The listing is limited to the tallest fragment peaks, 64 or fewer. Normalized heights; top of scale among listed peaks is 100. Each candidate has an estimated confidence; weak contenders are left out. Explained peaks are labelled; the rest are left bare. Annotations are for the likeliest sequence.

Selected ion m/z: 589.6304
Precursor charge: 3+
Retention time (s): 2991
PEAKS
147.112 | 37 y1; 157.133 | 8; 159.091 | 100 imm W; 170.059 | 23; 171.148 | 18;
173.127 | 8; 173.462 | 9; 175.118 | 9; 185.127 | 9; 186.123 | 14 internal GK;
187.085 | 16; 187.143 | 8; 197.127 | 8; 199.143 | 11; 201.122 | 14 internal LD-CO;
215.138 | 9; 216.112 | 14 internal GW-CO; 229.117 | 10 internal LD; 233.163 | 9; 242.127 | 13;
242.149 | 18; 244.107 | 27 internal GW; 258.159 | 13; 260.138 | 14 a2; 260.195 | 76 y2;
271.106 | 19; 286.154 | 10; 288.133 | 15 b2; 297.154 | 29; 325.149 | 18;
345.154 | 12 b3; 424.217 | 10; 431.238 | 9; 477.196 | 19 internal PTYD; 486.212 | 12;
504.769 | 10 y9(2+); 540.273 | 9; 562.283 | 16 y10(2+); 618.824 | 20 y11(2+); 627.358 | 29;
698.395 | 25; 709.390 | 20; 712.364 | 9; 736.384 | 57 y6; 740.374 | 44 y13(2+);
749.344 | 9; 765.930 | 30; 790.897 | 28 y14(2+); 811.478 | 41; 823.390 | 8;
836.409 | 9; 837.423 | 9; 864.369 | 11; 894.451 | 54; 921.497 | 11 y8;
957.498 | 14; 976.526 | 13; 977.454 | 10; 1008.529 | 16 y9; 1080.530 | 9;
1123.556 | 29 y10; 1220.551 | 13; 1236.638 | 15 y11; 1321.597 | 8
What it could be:
- WTGWLDSGKPTYDIK 99%
Mods: none; Molecular formula: C83H119N19O24; Theoretical neutral mass: 1765.8675 Da; Intensity explained: 49%; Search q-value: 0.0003; Stretches of unproven order: G8-K9, P10-D13

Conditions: Conditions of this sample: organism: mouse gut microbiome with Escherichia coli spike-in; material: feces peptides spiked with E. coli peptides; treatment: 13C-labeled E. coli peptide spike-in; dose: 50 atom% 13C. The proteins were cleaved with trypsin. These are HCD spectra acquired on Orbitrap Fusion.